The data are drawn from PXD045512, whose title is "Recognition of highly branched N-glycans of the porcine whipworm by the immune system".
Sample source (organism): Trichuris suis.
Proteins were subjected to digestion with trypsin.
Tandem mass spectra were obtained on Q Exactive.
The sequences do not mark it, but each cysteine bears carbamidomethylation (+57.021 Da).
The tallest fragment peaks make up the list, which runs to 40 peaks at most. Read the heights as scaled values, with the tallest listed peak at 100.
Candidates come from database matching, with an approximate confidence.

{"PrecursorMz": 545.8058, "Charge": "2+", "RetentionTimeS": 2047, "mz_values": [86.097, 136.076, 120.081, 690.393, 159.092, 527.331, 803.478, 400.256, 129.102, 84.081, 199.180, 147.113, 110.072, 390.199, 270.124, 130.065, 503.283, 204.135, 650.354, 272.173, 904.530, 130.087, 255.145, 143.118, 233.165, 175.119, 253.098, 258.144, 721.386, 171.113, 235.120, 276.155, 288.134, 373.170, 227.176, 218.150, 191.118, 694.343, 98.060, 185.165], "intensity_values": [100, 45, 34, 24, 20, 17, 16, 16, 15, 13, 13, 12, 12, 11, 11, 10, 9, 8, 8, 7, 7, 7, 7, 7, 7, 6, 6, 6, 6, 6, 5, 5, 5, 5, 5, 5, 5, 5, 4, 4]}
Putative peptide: WTIYGVVPR
Probability correct: 0.99
Error: -0.1 ppm
Bonds covered: 6 of 8
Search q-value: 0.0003
Protein match: CUB domain protein (M513_10406, A0A085LUP9)
Taxon: Trichuris suis
Neutral mass: 1089.597 Da
Stretches of unproven order: G5-V7
Peak assignments: imm(L/I) = 86.097; imm(Y) = 136.076; imm(W) = 159.092; y1+ = 175.119; y2-NH3+ = 255.145; b2-H2O+ = 270.124; y2+ = 272.173; b2+ = 288.134; y5+ = 527.331; y6+ = 690.393; y7+ = 803.478; y8+ = 904.530